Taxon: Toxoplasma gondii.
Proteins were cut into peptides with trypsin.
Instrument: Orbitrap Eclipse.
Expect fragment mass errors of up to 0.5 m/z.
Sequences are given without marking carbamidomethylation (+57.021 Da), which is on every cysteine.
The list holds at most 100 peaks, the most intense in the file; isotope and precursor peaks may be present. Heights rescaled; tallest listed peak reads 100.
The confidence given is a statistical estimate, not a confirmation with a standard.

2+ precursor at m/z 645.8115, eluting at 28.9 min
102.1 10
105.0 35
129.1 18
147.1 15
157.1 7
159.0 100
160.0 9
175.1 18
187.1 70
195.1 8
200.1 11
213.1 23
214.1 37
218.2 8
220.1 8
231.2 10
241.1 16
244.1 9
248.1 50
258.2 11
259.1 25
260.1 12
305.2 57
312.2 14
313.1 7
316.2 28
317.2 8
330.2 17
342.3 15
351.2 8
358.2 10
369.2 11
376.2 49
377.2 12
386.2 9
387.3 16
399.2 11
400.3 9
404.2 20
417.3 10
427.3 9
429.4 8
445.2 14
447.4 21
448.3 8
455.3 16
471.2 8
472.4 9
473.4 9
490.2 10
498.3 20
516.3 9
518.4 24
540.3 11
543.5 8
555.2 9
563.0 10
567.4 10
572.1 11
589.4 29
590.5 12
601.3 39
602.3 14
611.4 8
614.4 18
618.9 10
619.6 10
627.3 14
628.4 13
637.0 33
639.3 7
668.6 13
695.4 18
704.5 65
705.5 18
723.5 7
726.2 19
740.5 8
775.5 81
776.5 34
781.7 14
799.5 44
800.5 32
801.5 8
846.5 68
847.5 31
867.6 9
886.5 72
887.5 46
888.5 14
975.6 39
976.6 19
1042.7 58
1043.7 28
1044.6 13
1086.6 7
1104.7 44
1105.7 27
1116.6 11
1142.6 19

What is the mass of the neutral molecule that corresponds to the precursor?
The neutral mass is 1289.608 Da, from (m/z − 1.00728) × 2.

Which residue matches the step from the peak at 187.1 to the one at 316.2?
The spacing of 129.1 matches glutamate (E), whose residue mass is 129.0.

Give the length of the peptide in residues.
Residues: 14.

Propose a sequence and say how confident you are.
SVEEAADAAAASAK (secure)

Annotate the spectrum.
[(129.1, "y1-18"), (147.1, "y1"), (159.0, "a2"), (187.1, "b2"), (200.1, "y2-18"), (218.2, "y2"), (305.2, "y3"), (316.2, "b3"), (376.2, "y4"), (377.2, "y4+i"), (417.3, "a4"), (427.3, "b4-18"), (429.4, "y5-18"), (445.2, "b4"), (447.4, "y5"), (448.3, "y5+i"), (498.3, "b5-18"), (516.3, "b5"), (518.4, "y6"), (589.4, "y7"), (590.5, "y7+i"), (637.0, "precursor-18^2"), (704.5, "y8"), (705.5, "y8+i"), (775.5, "y9"), (776.5, "y9+i"), (846.5, "y10"), (847.5, "y10+i"), (975.6, "y11"), (976.6, "y11+i"), (1086.6, "y12-18"), (1104.7, "y12"), (1105.7, "y12+i")]

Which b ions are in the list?
b2, b3, b4 and b5.

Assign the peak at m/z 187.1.
The m/z 187.1 peak is b2, meaning the first 2 residues (SV), charge 1+.